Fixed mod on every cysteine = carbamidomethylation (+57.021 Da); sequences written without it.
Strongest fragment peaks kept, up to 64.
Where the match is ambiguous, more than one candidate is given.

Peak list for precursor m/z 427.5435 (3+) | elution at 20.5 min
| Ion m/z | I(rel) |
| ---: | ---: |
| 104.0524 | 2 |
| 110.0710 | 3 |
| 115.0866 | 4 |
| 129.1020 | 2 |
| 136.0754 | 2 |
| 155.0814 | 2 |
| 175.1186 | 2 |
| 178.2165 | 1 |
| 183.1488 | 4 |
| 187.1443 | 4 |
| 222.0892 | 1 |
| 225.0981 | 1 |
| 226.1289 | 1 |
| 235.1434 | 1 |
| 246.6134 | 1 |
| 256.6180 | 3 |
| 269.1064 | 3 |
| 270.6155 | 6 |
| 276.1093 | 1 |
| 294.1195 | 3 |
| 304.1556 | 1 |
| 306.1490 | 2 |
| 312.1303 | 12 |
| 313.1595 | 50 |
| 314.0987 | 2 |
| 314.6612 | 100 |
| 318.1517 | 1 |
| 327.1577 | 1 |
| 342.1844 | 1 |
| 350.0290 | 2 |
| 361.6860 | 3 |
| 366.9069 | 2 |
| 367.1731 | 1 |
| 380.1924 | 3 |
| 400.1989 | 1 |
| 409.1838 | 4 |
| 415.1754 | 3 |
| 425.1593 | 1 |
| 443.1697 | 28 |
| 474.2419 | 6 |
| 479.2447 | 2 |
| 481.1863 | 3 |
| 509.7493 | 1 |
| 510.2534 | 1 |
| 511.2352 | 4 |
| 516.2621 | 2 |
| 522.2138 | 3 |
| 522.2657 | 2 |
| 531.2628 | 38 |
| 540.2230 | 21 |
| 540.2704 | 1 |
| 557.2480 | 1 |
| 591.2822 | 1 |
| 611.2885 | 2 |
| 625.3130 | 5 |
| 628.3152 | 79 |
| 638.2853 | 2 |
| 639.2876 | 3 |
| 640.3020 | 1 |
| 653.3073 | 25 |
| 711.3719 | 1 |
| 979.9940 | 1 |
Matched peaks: y1 +R (175.1186), y4 +GNQ (474.2419), y5 +G (531.2628), y6 +P (628.3152), y6^2+ (314.6612), b3 +SSH (312.1303), b4 +M (443.1697), b4^2+ (222.0892), b5 +P (540.2230), b5^2+ (270.6155), b6 +I (653.3073), b6^2+ (327.1577), y6-NH3 (611.2885), y6-NH3^2+ (306.1490), b3-H2O (294.1195), b4-H2O (425.1593), b5-H2O (522.2138), b6-H2O^2+ (318.1517), a4 (415.1754), a6 (625.3130), int. PG (155.0814), int. SH (225.0981), int. HM (269.1064), int. MPI (342.1844), int. HMPI (479.2447), M immonium (104.0524), H immonium (110.0710)
Suggested sequence: SSHMPIPGGNQR
Conf.: 99%
Mods: none; Formula: C52H85N19O17S; Calculated mass: 1279.6092 Da; Error: -0.4 ppm

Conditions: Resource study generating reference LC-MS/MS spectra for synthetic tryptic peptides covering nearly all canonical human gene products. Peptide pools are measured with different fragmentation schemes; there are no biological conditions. Recorded for this sample: run type: standard. Fragment ions were generated by HCD. No biological sample was used; the peptides were synthesised.